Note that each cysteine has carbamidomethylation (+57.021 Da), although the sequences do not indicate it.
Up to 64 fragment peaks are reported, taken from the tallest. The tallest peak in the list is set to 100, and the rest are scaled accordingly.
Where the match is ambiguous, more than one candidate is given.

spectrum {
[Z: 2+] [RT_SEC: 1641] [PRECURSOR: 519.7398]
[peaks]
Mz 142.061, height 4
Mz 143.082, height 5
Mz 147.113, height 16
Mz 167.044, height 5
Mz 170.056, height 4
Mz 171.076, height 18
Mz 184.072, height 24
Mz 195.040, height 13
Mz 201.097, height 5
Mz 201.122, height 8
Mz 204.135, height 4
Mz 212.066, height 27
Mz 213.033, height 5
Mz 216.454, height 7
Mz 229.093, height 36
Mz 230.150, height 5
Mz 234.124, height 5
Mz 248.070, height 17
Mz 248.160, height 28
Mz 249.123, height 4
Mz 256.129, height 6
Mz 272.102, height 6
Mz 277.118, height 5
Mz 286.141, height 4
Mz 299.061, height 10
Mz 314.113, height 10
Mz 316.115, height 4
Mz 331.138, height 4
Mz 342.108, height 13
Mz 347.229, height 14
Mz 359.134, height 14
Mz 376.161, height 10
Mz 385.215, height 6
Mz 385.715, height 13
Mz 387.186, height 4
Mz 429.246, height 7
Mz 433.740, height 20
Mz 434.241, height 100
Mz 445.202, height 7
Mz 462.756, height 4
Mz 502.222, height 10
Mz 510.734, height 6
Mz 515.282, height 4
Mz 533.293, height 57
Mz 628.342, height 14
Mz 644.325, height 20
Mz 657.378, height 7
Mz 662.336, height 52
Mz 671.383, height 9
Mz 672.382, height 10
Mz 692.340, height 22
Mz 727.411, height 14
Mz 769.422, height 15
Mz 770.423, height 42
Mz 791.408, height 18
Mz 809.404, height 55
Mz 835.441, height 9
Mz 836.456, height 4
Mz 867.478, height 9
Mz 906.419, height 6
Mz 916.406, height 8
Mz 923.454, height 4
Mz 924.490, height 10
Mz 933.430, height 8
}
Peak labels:
248.070  b2
510.734  precursor-H2O++
628.342  y6-CH4SO
692.340  y6
727.411  y7-CH4SO
791.408  y7
933.430  y8-H2O
Best match: SCVGEM(ox)LAR
How sure: 0.90
PTMs: oxidation on M6 | Elemental formula: C40H71N13O15S2 | Precursor error: +1.6 ppm | Explained intensity: 11% | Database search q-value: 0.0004 | Residues whose order the peaks leave open: S1-C2, G4-R9

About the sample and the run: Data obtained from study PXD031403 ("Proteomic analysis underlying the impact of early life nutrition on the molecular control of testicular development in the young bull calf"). The sample is from Bos taurus. Recorded for this sample: material: testes parenchyma. Protease used: trypsin. Acquisition: HCD on Q Exactive.